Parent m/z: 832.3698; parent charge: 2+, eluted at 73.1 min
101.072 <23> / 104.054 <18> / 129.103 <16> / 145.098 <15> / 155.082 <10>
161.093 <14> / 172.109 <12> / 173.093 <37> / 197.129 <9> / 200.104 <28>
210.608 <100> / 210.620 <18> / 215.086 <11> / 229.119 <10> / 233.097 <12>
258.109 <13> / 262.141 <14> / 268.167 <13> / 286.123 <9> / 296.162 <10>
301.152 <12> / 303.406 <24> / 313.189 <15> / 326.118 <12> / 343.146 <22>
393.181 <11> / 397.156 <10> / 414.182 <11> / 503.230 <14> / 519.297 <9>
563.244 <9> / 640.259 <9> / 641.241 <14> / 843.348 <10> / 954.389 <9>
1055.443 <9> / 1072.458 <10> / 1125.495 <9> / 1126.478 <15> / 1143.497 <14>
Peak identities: 173.093 (int. TA), 200.104 (b2), 101.072 (a1), 104.054 (immonium M), 313.189 (b3), 1126.478 (b11-NH3), 145.098 (int. TA-CO), 641.241 (b6-NH3), 262.141 (y3), 503.230 (y5-H2O), 161.093 (y2), 1143.497 (b11), 233.097 (int. MT), 301.152 (int. QTA), 172.109 (a2), 393.181 (y4), 215.086 (int. MT-H2O), 155.082 (int. TA-H2O), 296.162 (b3-NH3), 229.119 (int. ID), 1072.458 (b10), 843.348 (b8), 1125.495 (b11-H2O), 954.389 (b9-NH3), 640.259 (b6-H2O)
Peptide call: QAIDDDANQTAQMTAA (prob. 99%)
Theoretical neutral mass: 1662.7155 Da
Intensity explained: 55%
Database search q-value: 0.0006
Source protein: Electron transfer flavoprotein subunit beta (Etfb, Q8MR58)
Location: 124-139
Order not shown by the fragments: Q1-A2, D4-N8, Q9-T10

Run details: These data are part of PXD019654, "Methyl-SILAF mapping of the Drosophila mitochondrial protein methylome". This one is from Drosophila melanogaster. The digesting enzyme was trypsin. Fragmentation was carried out by HCD.